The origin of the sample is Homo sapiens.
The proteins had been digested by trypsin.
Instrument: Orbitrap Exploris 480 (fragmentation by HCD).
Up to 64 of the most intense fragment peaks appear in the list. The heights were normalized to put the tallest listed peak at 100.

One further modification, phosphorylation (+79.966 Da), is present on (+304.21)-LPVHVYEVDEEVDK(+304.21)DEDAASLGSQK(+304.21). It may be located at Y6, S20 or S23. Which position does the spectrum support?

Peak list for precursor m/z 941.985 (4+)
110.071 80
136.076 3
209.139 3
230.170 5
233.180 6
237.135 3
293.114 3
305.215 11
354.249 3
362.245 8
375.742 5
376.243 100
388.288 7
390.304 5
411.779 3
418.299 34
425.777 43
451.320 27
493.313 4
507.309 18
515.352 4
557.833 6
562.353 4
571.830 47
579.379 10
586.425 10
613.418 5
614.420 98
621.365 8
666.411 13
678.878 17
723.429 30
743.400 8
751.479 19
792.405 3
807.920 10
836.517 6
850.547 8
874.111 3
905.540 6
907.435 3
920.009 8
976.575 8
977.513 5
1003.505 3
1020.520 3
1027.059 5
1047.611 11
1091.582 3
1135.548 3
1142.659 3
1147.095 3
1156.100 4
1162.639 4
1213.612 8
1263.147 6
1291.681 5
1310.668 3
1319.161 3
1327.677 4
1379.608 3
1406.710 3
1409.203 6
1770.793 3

Putting the modification on S20 matches y3 at 666.411, y4 at 723.429 and y5 at 836.517; putting it on S23 does not. Localization to S20 is in line with b6++ at 507.309, b7++ at 571.830 and b9++ at 678.878; localization to Y6 is not. S20 is the modified position, so the peptide reads (+304.21)-LPVHVYEVDEEVDK(+304.21)DEDAAS(+79.97)LGSQK(+304.21).

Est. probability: 99%
Assigned peaks: {"b4++": 376.243, "b3": 614.420, "H immonium": 110.071, "b7++": 571.830, "b5++": 425.777, "b1": 418.299, "y4": 723.429, "y1": 451.320, "b4": 751.479, "b6++": 507.309, "b9++": 678.878, "y3": 666.411, "y8-H3PO4": 1047.611, "tag ion": 305.215, "b11++": 807.920, "y2": 579.379, "a3": 586.425, "b5": 850.547, "y17-H3PO4++": 1213.612, "y7-H3PO4": 976.575, "y12-H3PO4++": 920.009, "b8++": 621.365, "b10++": 743.400, "y6-H3PO4": 905.540, "y20-H3PO4++": 1409.203, "y5": 836.517, "y18-H3PO4++": 1263.147, "y13-H3PO4++": 977.513, "y14-H3PO4++": 1027.059, "y10-H3PO4": 1291.681, "a1": 390.304, "y2-NH3": 562.353, "b2": 515.352, "y19-H3PO4++": 1327.677, "y16-H3PO4++": 1156.100, "y9-H3PO4": 1162.639, "int. VH": 237.135, "int. YE": 293.114, "b17++": 1310.668, "y11-H3PO4": 1406.710, "int. VH-CO": 209.139, "b17+++": 874.111, "int. DK(+304.21)DE": 792.405, "b7": 1142.659, "y15-H3PO4++": 1091.582, "Y immonium": 136.076}